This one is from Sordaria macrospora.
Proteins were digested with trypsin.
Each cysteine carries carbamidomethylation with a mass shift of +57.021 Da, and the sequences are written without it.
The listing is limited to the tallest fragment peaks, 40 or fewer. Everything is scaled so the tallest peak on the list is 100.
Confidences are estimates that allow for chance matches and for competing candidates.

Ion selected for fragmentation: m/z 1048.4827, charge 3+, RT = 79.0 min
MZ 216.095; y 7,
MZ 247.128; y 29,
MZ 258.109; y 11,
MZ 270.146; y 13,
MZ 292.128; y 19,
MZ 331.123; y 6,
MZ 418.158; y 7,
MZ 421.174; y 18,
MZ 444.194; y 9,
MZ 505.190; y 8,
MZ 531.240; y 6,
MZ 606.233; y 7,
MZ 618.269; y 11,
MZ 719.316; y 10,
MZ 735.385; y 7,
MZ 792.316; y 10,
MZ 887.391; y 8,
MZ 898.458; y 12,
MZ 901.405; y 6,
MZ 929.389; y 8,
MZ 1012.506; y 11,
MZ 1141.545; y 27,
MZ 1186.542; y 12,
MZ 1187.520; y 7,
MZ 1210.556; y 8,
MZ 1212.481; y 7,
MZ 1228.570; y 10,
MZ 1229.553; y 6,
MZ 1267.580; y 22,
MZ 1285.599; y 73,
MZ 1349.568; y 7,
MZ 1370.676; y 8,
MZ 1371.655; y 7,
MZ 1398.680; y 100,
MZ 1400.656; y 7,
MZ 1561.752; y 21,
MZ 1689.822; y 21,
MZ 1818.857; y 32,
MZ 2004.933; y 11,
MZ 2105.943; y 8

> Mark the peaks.
247.13  y2
258.11  internal QE
292.13  internal YQ
331.12  internal NES
418.16  internal SQSD
421.17  internal YQE
735.39  b6
898.46  b7
901.41  b15-NH3++
1012.51  b8
1141.55  b9
1210.56  b10-H2O
1228.57  b10
1267.58  b11-H2O
1285.60  b11
1398.68  b12
1561.75  b13
1689.82  b14
1818.86  b15
2004.93  b16
2105.94  b17

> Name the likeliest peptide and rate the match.
VIAWQHYNESGIYQEWTSSQSDISSID - 0.99